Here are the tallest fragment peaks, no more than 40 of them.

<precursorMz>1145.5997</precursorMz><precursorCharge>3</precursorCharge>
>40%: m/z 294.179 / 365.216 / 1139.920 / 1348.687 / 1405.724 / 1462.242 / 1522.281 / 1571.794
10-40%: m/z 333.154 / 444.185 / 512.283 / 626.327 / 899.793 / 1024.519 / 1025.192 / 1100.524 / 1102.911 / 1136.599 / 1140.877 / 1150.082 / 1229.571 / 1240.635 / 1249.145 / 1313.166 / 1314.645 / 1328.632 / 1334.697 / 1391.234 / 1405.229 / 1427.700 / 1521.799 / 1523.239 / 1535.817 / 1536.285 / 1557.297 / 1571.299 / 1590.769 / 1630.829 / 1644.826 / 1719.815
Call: EQGFLSFWRGNLANVIRYFPTQALNFAFK 0.90
Modified residues: none | Formula: C164H236N42O40 | Calculated mass: 3433.7724 Da | Backbone bonds with an ion: 9 of 28 | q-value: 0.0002 | Protein's organism: Mus musculus | Measured neutral mass: 3433.777 Da | Order taken from the database: E1-F19, P20-T21
Assignments: 294.179 = y2; 365.216 = y3; 512.283 = y4; 626.327 = y5; 1136.599 = y10; 1150.082 = b19^2; 1249.145 = b21^2; 1313.166 = b22^2; 1348.687 = b23^2; 1405.229 = b24^2; 1462.242 = b25^2; 1571.299 = b27^2; 1644.826 = b28^2; 444.185 = b4-H2O; 1240.635 = b21-NH3^2; 1139.920 = precursor-NH3^3; 333.154 = internal-QGF; 1405.724 = b24^2 isotope; 1571.794 = b27^2 isotope

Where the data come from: Origin (species): Mus musculus. Sample details: genotype: wild type. The protein sample was treated with trypsin for digestion. MS/MS on Q Exactive Plus, fragmentation by HCD.